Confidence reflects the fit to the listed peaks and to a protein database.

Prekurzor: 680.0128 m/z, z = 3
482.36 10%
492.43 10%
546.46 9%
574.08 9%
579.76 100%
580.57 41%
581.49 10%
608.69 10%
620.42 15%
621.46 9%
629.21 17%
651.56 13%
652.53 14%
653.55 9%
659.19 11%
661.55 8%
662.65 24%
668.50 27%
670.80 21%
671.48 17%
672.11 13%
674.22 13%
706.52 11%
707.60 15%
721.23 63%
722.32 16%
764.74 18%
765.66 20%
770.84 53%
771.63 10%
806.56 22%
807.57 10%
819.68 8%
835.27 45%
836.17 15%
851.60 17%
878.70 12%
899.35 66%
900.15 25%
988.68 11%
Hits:
1) QLGAEVAINYKEDDFVAR	90%
Modifications: none
Molecular formula: C90H140N24O30
Calculated monoisotopic mass: 2037.0167 Da
Intensity explained: 31%
Species: Selaginella moellendorffii
Measured neutral mass: 2037.017 Da
Residues whose order the peaks leave open: Q1-L2, G3-A4, A7-E12, F15-R18
Marked peaks:
* 492.43 = y(4)+
* 721.23 = y(12)++
* 770.84 = y(13)++
* 835.27 = y(14)++
* 899.35 = y(16)++
* 659.19 = b(12)++
* 674.22 = precursor-H2O+++

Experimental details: Sample: Selaginella moellendorffii. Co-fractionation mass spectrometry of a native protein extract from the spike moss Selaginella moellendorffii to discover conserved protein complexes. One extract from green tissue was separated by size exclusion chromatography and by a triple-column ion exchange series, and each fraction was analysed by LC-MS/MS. Recorded for this sample: run type: fraction series; material: green tissue; extract: native protein extract, size exclusion chromatography; fraction: SEC fraction 26. The digest was prepared with trypsin. The mass spectrometer was Orbitrap Fusion Lumos. The fragment scans are low resolution (about ±0.5 m/z).